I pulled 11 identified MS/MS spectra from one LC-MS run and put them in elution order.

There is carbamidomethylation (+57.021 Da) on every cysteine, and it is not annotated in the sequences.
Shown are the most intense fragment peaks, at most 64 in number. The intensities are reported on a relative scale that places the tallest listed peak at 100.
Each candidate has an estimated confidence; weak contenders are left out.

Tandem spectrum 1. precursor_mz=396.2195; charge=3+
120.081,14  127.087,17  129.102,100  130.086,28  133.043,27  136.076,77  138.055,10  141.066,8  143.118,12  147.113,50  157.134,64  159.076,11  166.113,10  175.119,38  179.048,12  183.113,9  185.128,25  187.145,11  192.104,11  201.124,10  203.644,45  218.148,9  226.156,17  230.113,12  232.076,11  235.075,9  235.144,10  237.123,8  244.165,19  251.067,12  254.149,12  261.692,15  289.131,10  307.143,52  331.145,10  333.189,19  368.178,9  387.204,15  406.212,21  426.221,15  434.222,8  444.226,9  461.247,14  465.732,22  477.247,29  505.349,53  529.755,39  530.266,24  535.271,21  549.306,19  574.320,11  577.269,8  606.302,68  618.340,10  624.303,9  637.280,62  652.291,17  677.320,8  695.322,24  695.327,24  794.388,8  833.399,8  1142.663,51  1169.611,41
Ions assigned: {"147.113": "y1", "307.143": "y2", "406.212": "y3", "477.247": "y4", "637.280": "y5", "833.399": "y7", "465.732": "y8^2", "129.102": "b2^2", "226.156": "b4^2", "130.086": "y1-NH3", "289.131": "y2-H2O", "331.145": "internal VCA", "133.043": "immonium C(cam)"}
Rank 1: KKPPVCAVCK [very strong]
Mods: only the fixed ones | Calculated monoisotopic mass: 1185.6362 Da | Intensity explained: 30% | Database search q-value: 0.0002

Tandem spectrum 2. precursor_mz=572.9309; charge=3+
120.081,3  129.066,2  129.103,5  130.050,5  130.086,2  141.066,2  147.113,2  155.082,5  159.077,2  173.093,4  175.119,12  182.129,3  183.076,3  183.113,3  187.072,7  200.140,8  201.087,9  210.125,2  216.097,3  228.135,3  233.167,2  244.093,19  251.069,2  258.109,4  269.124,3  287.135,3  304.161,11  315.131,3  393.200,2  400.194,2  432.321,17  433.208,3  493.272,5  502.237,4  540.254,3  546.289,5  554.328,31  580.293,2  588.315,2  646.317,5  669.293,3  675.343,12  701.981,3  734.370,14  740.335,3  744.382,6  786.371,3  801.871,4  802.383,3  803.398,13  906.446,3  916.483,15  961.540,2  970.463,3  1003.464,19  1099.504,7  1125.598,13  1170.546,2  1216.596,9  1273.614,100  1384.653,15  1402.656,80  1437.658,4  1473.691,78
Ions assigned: {"175.119": "y1", "304.161": "y2", "433.208": "y3", "546.289": "y4", "734.370": "y6", "1003.464": "y9", "502.237": "y9^2", "580.293": "y10^2", "1216.596": "y11", "1273.614": "y12", "1402.656": "y13", "1473.691": "y14", "801.871": "y15^2", "244.093": "b3", "315.131": "b4", "287.135": "y2-NH3", "1384.653": "y13-H2O", "216.097": "a3", "155.082": "internal PG", "159.077": "internal GE-CO", "173.093": "internal EA-CO", "183.076": "internal EA-H2O", "187.072": "internal GE", "201.087": "internal EA", "258.109": "internal GEA", "400.194": "internal EGGR"}
Rank 1: GGEAEGGRPGDSTLEER [very strong]
Mods: none | Calculated monoisotopic mass: 1715.7711 Da | Intensity explained: 67% | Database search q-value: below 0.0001

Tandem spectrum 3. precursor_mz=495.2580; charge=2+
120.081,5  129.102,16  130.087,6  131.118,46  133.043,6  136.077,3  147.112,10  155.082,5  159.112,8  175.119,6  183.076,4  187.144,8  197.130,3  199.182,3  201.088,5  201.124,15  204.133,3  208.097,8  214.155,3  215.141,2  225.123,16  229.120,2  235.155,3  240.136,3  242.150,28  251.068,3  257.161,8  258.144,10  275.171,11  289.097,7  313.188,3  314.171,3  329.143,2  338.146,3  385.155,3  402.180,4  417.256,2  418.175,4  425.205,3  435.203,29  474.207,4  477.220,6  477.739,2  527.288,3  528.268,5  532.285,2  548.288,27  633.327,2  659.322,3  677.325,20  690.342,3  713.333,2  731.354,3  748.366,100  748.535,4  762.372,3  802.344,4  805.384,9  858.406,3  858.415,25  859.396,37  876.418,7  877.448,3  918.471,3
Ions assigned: {"147.112": "y1", "275.171": "y2", "435.203": "y3", "548.288": "y4", "677.325": "y5", "748.366": "y6", "876.418": "y7", "242.150": "b2", "313.188": "b3", "129.102": "y1-H2O", "130.087": "y1-NH3", "257.161": "y2-H2O", "258.144": "y2-NH3", "418.175": "y3-NH3", "659.322": "y5-H2O", "858.415": "y7-H2O", "859.396": "y7-NH3", "225.123": "b2-NH3", "425.205": "b4-NH3", "214.155": "a2", "183.076": "internal AE-H2O", "201.088": "internal AE", "289.097": "internal CQ", "314.171": "internal AEL", "329.143": "internal QAE", "402.180": "internal LCQ", "133.043": "immonium C(cam)"}
Rank 1: LQAELCQK [very strong]
Mods: only the fixed ones | Calculated monoisotopic mass: 988.5012 Da | Intensity explained: 67% | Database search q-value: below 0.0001

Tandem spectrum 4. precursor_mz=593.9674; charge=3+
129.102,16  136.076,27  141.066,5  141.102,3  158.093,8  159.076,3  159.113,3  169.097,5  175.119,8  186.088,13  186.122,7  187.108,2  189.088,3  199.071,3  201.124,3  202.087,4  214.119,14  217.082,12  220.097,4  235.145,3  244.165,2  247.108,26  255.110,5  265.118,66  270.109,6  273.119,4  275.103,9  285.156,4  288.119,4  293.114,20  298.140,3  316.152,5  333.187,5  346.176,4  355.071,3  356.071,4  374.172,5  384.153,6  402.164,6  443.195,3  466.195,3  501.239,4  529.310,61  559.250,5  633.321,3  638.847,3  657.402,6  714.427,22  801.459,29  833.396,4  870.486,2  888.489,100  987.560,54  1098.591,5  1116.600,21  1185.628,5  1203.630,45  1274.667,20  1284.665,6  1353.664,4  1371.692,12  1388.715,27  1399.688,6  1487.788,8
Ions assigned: {"175.119": "y1", "333.187": "y3", "529.310": "y5", "657.402": "y6", "714.427": "y7", "801.459": "y8", "888.489": "y9", "987.560": "y10", "1116.600": "y11", "1203.630": "y12", "1274.667": "y13", "1388.715": "y14", "1487.788": "y15", "293.114": "b2", "158.093": "y1-NH3", "870.486": "y9-H2O", "1098.591": "y11-H2O", "1185.628": "y12-H2O", "1371.692": "y14-NH3", "275.103": "b2-H2O", "374.172": "b3-H2O", "559.250": "b5-H2O", "265.118": "a2", "141.066": "internal AS-H2O", "159.076": "internal AS", "159.113": "internal VS-CO", "169.097": "internal VS-H2O", "186.088": "internal NA", "186.122": "internal GK", "187.108": "internal VS", "189.088": "internal SE-CO", "199.071": "internal SE-H2O", "214.119": "internal VN", "217.082": "internal SE", "255.110": "internal NAS-H2O", "270.109": "internal ASE-H2O", "273.119": "internal NAS", "285.156": "internal VNA", "288.119": "internal ASE", "298.140": "internal SEV-H2O", "316.152": "internal SEV", "402.164": "internal NASE", "136.076": "immonium Y"}
Rank 1: EYVNASEVSSGKPVSAR [very strong]
Mods: none | Calculated monoisotopic mass: 1778.8799 Da | Intensity explained: 86% | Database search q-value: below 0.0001

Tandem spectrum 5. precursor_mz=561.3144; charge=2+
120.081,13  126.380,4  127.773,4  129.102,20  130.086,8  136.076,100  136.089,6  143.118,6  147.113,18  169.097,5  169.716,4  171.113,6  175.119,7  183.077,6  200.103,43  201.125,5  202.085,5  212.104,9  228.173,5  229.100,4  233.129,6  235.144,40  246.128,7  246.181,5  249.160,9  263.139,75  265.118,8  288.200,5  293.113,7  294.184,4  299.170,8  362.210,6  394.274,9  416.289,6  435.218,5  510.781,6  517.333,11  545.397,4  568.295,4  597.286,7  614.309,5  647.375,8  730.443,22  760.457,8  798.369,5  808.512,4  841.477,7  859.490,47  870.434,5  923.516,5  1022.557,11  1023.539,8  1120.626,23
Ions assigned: {"147.113": "y1", "246.181": "y2", "416.289": "y4", "517.333": "y5", "730.443": "y7", "859.490": "y8", "1022.557": "y9", "263.139": "b2", "129.102": "y1-H2O", "130.086": "y1-NH3", "841.477": "y8-H2O", "235.144": "a2", "143.118": "internal GL-CO", "171.113": "internal GL", "201.125": "internal VT", "265.118": "internal YE-CO", "293.113": "internal YE", "136.076": "immonium Y"}
Rank 1: VYENVTGLVK [very strong]
Mods: none | Calculated monoisotopic mass: 1120.6128 Da | Intensity explained: 60% | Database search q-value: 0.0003

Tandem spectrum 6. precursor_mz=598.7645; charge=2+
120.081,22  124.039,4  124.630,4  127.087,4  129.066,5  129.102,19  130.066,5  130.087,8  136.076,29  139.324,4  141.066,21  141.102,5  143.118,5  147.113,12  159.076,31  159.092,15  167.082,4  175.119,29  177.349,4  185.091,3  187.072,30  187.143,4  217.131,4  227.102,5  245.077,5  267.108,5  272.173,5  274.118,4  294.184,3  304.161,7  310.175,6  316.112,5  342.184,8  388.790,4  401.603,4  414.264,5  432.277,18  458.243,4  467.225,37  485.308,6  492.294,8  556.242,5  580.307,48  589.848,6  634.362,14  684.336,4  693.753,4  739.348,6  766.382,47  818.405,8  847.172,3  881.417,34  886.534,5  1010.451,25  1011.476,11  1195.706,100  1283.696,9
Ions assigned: {"175.119": "y1", "304.161": "y2", "467.225": "y3", "580.307": "y4", "766.382": "y5", "881.417": "y6", "1010.451": "y7", "187.072": "b2", "316.112": "b3", "159.076": "a2", "245.077": "internal ED", "136.076": "immonium Y", "159.092": "immonium W"}
Rank 1: GEEDWLYER [very strong]
Mods: none | Calculated monoisotopic mass: 1195.5146 Da | Intensity explained: 46% | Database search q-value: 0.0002

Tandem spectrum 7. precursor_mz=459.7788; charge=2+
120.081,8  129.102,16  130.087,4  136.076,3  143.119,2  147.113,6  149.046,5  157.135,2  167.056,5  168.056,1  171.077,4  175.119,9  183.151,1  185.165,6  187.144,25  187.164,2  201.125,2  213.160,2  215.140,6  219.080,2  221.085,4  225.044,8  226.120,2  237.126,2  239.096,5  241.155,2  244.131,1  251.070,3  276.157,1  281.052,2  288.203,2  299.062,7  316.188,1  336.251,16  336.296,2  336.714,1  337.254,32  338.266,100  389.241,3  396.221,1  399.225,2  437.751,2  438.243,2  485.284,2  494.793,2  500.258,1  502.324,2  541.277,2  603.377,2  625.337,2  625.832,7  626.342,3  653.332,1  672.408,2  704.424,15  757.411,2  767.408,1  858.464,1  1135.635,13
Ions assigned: {"147.113": "y1", "276.157": "y2", "389.241": "y3", "502.324": "y4", "603.377": "y5", "704.424": "y6", "215.140": "b2", "316.188": "b3", "129.102": "y1-H2O", "130.087": "y1-NH3", "399.225": "b4-H2O", "187.144": "a2"}
Rank 1: TLTTLLEK [very strong]
Mods: none | Calculated monoisotopic mass: 917.5433 Da | Intensity explained: 22% | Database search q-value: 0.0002

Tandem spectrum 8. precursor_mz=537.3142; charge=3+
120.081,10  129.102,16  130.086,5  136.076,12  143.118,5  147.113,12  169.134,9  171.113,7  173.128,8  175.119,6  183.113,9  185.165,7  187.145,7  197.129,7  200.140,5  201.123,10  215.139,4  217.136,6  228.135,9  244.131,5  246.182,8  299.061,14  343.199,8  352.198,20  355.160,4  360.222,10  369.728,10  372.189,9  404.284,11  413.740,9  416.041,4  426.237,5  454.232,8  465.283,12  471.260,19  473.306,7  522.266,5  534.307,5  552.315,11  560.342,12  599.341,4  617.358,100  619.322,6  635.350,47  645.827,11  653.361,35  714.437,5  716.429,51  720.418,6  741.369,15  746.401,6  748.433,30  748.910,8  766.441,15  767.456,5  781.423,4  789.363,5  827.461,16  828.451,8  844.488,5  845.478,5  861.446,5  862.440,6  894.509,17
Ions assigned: {"147.113": "y1", "246.182": "y2", "360.222": "y3", "473.306": "y4", "560.342": "y5", "617.358": "y6", "716.429": "y7", "844.488": "y8", "215.139": "b2", "352.198": "b3", "465.283": "b4", "552.315": "b5", "653.361": "b6", "766.441": "b7", "894.509": "b8", "129.102": "y1-H2O", "130.086": "y1-NH3", "343.199": "y3-NH3", "599.341": "y6-H2O", "827.461": "y8-NH3", "413.740": "y8-H2O^2", "197.129": "b2-H2O", "534.307": "b5-H2O", "635.350": "b6-H2O", "748.433": "b7-H2O", "187.145": "a2", "173.128": "internal LS-CO", "183.113": "internal LS-H2O", "200.140": "internal QV-CO", "201.123": "internal LS", "228.135": "internal QV", "244.131": "internal VGS", "372.189": "internal QVGS"}
Rank 1: ITHLSTLQVGSLNVK [very strong]
Mods: none | Calculated monoisotopic mass: 1608.9199 Da | Intensity explained: 69% | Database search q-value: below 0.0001

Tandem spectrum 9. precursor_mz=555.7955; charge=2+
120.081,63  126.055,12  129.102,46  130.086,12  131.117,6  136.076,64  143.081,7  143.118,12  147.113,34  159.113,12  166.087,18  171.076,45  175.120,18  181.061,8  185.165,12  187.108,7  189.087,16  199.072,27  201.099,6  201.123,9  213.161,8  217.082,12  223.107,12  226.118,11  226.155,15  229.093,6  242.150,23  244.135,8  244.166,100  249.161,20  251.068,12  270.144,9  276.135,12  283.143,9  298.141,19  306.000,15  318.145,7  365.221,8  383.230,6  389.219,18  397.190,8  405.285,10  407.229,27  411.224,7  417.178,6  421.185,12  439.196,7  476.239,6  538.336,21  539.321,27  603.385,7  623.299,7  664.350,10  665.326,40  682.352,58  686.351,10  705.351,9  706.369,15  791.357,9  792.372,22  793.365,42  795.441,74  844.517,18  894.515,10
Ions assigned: {"147.113": "y1", "244.166": "y2", "407.229": "y3", "682.352": "y5", "795.441": "y6", "894.515": "y7", "217.082": "b2", "129.102": "y1-H2O", "130.086": "y1-NH3", "226.155": "y2-H2O", "389.219": "y3-H2O", "665.326": "y5-NH3", "199.072": "b2-H2O", "298.141": "b3-H2O", "411.224": "b4-H2O", "686.351": "b6-H2O", "189.087": "a2", "159.113": "internal SV-CO", "185.165": "internal VL-CO", "187.108": "internal SV", "213.161": "internal VL", "242.150": "internal LQ", "276.135": "internal QF", "439.196": "internal QFY", "120.081": "immonium F", "136.076": "immonium Y"}
Rank 1: ESVLQFYPK [very strong]
Mods: none | Calculated monoisotopic mass: 1109.5757 Da | Intensity explained: 60% | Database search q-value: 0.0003

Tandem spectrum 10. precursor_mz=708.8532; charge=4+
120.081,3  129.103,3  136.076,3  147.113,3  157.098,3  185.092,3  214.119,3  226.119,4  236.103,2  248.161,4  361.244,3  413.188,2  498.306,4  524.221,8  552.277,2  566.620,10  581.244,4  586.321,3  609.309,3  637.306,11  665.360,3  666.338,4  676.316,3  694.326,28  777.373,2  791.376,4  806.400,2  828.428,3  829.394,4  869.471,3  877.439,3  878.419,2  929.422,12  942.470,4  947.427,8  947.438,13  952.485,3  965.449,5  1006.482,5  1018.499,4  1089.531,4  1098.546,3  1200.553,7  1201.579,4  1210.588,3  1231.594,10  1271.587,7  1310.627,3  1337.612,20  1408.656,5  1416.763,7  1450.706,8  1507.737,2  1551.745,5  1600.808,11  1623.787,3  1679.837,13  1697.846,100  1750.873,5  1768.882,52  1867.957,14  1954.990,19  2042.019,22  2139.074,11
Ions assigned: {"147.113": "y1", "248.161": "y2", "361.244": "y3", "498.306": "y4", "869.471": "y7", "1210.588": "y10", "1600.808": "y13", "1697.846": "y14", "566.620": "y14^3", "1768.882": "y15", "1867.957": "y16", "1954.990": "y17", "2042.019": "y18", "2139.074": "y19", "1098.546": "y20^2", "524.221": "b6", "637.306": "b7", "694.326": "b8", "791.376": "b9", "878.419": "b10", "965.449": "b11", "129.103": "y1-H2O", "1679.837": "y14-H2O", "1750.873": "y15-H2O", "1089.531": "y20-H2O^2", "676.316": "b8-H2O", "947.438": "b11-H2O", "609.309": "a7", "157.098": "internal PS-CO", "185.092": "internal PS", "120.081": "immonium F"}
Rank 1: GGHSGQLGPSSVAPSFRPEDELEHLTK [very strong]
Mods: none | Calculated monoisotopic mass: 2831.3838 Da | Intensity explained: 70% | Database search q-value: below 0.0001

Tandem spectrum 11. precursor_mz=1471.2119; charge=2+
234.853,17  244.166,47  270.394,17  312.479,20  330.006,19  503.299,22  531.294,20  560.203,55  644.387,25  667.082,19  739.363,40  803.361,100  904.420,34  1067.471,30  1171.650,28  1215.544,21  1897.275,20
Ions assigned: {"244.166": "y2", "803.361": "y7", "904.420": "y8", "1067.471": "y9", "531.294": "b5", "644.387": "b6", "1171.650": "b11", "739.363": "y7-CH4SO", "503.299": "a5", "560.203": "internal PEM[Oxidation]AD"}
Rank 1: VFQGVLELEGVEGQELFYTPEM[Oxidation]ADPK [strong]
Mods: oxidation on M22 | Calculated monoisotopic mass: 2940.4103 Da | Intensity explained: 75% | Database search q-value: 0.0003

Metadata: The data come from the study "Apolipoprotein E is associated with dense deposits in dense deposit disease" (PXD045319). Sample origin: Homo sapiens. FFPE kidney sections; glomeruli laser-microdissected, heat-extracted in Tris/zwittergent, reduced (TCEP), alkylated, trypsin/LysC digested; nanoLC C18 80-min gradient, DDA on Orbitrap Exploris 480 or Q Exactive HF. Conditions of this sample: material: laser-microdissected glomeruli (FFPE kidney biopsy). Proteins were digested with trypsin.